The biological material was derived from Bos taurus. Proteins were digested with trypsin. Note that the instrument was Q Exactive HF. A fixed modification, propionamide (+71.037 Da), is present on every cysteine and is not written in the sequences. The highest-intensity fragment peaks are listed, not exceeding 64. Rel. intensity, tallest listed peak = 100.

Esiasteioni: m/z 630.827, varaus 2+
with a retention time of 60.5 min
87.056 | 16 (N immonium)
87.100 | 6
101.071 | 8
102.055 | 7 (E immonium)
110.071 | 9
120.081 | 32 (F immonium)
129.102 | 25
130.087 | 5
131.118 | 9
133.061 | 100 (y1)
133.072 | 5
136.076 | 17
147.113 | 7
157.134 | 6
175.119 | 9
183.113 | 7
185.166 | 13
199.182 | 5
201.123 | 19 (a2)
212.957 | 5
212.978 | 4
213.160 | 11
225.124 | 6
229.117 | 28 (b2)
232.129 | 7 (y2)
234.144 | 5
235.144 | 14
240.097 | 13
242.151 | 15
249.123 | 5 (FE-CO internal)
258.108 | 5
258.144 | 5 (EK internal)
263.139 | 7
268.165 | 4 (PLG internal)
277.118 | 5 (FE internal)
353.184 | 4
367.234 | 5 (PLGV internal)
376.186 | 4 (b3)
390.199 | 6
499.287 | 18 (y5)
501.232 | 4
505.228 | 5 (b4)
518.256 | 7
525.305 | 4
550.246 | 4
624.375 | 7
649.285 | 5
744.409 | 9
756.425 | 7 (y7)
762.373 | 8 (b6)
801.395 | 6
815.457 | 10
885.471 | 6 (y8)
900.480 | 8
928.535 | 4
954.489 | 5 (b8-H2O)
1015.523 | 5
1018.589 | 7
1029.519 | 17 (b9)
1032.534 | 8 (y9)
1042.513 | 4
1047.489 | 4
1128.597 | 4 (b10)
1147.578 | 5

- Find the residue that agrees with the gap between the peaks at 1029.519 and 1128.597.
  Peak-to-peak difference 99.078; matches valine (V), residue mass 99.068.

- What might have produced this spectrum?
  IDFEKEPLGVN [99%]